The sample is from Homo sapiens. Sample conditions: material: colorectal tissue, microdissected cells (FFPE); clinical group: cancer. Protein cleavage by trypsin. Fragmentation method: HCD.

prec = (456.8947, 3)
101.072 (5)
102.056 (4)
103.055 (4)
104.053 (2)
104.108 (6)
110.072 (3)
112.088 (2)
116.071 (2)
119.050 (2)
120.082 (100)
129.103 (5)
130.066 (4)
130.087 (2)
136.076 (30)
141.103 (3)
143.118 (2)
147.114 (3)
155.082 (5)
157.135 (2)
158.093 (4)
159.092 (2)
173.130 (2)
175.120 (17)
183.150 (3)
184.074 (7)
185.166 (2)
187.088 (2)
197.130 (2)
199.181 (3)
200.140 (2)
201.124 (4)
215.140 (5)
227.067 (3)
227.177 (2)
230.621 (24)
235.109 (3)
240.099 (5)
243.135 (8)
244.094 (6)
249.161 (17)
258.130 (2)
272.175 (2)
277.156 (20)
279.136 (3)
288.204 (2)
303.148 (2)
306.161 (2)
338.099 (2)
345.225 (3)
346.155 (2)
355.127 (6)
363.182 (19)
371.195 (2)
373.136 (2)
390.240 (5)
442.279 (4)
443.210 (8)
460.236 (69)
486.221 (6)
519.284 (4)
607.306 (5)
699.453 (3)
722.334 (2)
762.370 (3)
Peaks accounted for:
- 120.082: immonium F
- 460.236: y4+
- 136.076: immonium Y
- 230.621: y4++
- 277.156: b2+
- 363.182: y3+
- 175.120: y1+
- 249.161: a2+
- 243.135: int(LE)
- 443.210: y4-NH3+
- 486.221: int(LEQD)
- 244.094: int(QD)
- 355.127: int(EQD-H2O)
- 215.140: int(LE-CO)
- 390.240: b3+
- 155.082: int(PG)
- 101.072: immonium Q
- 607.306: y5+
- 519.284: b4+
- 158.093: y1-NH3+
- 102.056: immonium E
- 762.370: b6+
- 199.181: int(LL-CO)
- 306.161: y2+
- 104.053: immonium M
- 371.195: int(LEQ)
- 346.155: y3-NH3+
- 112.088: immonium R-NH3
- 373.136: int(EQD)
- 227.177: int(LL)
- 722.334: y6+
Call: YLLEQDFPGMR (firm, 99%)
Modified residues: none; Theoretical neutral mass: 1367.6544 Da; Bonds covered: 9 of 10; Measured neutral mass: 1367.662 Da